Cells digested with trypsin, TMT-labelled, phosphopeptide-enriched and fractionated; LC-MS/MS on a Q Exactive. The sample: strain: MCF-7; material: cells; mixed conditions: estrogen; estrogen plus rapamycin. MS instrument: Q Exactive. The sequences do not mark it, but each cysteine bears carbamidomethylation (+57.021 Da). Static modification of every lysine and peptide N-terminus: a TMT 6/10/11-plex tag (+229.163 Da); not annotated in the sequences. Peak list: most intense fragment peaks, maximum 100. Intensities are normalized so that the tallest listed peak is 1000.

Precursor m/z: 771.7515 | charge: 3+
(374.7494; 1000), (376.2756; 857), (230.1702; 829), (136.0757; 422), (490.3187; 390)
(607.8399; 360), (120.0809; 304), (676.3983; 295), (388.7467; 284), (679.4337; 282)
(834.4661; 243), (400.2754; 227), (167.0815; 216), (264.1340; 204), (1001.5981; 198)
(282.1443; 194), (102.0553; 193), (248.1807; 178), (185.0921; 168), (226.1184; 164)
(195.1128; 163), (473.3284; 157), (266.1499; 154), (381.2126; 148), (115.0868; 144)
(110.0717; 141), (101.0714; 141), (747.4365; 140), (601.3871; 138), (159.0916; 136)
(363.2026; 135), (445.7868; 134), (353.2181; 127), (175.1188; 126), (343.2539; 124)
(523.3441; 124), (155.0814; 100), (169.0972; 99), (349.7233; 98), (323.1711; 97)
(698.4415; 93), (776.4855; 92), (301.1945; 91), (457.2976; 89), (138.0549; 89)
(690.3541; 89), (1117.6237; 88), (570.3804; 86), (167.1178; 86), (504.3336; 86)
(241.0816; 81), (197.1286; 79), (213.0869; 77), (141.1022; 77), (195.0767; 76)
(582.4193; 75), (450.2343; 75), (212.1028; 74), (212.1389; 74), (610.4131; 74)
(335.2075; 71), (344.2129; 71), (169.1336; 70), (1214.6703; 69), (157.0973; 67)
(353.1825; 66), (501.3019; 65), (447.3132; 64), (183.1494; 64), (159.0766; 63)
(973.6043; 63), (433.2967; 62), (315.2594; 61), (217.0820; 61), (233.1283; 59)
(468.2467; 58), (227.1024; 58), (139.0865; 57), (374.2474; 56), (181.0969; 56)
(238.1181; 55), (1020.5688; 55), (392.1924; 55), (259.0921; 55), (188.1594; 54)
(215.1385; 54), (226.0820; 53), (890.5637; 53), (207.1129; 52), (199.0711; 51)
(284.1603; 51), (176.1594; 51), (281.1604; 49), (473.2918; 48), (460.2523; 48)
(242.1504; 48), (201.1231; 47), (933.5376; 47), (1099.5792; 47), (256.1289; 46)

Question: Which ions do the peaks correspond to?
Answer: 101.0714 imm(Q), 159.0916 imm(W), 230.1702 tag ion, 264.1340 int. PPS-H2O, 266.1499 int. PSV-H2O, 282.1443 int. PPS, 284.1603 int. PSV, 315.2594 a1+, 323.1711 int. PPQ, 343.2539 b1+, 376.2756 y1+, 381.2126 int. PPSV, 400.2754 b2+, 468.2467 int. PPSVS, 473.2918 y2-NH3+, 490.3187 y2+, 582.4193 a4+, 607.8399 y9++, 610.4131 b4+, 676.3983 y3+, 679.4337 b5-H3PO4+, 747.4365 y4+, 776.4855 b6-H3PO4+, 834.4661 y5+, 933.5376 y6+, 1001.5981 b8-H3PO4+, 1020.5688 y7+, 1099.5792 b8+, 1117.6237 y8+, 1214.6703 y9+

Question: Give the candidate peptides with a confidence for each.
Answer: LGPIS(+79.97)PPQPPSVSAWNK
Confidence in the match: high, 99%

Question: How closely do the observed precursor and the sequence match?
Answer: Referenced to the computed m/z of 771.7518, the error is -0.4 ppm.

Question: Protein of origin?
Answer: Protein PRRC2C (PRRC2C, Q9Y520), residues 2009 to 2025.

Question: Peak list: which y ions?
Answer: y1, y2, y3, y4, y5, y6, y7, y8 and y9.

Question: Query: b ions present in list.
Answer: b1, b2, b4 and b8.